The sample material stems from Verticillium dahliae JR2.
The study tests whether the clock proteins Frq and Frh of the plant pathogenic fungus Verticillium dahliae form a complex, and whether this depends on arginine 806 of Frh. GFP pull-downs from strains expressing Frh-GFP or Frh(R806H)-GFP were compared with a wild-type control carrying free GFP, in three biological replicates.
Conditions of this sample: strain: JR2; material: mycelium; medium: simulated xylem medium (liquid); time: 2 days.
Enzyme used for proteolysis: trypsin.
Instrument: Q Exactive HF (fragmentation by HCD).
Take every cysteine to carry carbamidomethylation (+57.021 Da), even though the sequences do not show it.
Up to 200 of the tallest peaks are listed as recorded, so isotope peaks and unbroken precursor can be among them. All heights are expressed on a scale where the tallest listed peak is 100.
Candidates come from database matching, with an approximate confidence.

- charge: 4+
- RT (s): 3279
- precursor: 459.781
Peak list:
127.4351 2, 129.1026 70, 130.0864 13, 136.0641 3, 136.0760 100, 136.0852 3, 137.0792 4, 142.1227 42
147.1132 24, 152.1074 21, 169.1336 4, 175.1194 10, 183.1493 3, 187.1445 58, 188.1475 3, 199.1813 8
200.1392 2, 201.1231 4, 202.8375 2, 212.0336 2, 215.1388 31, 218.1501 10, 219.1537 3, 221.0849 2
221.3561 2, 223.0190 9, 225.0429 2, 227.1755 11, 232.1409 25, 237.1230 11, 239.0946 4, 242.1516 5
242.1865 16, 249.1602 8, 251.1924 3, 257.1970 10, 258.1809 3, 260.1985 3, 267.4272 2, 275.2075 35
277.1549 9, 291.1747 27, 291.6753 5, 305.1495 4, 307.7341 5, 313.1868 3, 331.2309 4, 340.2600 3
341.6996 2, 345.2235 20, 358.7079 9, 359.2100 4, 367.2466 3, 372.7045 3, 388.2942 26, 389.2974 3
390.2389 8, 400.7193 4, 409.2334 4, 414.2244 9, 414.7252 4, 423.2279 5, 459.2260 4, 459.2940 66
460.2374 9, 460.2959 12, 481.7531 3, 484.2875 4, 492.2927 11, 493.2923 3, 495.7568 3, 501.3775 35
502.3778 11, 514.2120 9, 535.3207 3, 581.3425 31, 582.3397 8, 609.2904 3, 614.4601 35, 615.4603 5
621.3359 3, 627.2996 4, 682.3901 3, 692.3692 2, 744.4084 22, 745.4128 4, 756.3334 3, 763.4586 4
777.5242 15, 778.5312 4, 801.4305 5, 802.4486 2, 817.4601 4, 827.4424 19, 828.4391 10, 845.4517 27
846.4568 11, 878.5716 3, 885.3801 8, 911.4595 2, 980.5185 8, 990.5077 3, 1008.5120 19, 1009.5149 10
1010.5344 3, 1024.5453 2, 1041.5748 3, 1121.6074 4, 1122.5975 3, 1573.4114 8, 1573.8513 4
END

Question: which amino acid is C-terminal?
Lysine, i.e. K.

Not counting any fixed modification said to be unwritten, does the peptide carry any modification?
No, nothing to report.

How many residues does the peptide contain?
Number of residues: 15.

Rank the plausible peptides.
LTPLRVDYTYLLIKK
How sure: 99%

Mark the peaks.
y1 = 147.1132, y2 = 275.2075, y3 = 388.2942, y4 = 501.3775, y4++ = 251.1924, y5 = 614.4601, y5++ = 307.7341, y6 = 777.5242, y7 = 878.5716, b2 = 215.1388, y1-H2O = 129.1026, y1-NH3 = 130.0864, y2-H2O = 257.1970, y2-NH3 = 258.1809, b9-H2O = 1041.5748, a2 = 187.1445, LLI internal = 340.2600, PLR internal = 367.2466, YLL internal = 390.2389, LRVD internal = 484.2875, PLRVD internal = 581.3425, PLRVDY internal = 744.4084, Y immonium = 136.0760, Y immonium isotope = 137.0792, a2 isotope = 188.1475, y3 isotope = 389.2974, y4 isotope = 502.3778, y5 isotope = 615.4603, PLRVDY internal isotope = 745.4128, y6 isotope = 778.5312

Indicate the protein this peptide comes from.
DNA-directed RNA polymerases I, II, and III subunit RPABC3 (BJF96_g8590, A0A2J8D0V0), residues 138 to 152.

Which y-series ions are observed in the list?
y1, y2, y3, y4, y5, y6 and y7.

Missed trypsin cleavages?
2, on the C-terminal side of R5 and K14.

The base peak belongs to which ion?
Ion: Y immonium. m/z: 136.0760. Corresponds to the immonium ion of tyrosine.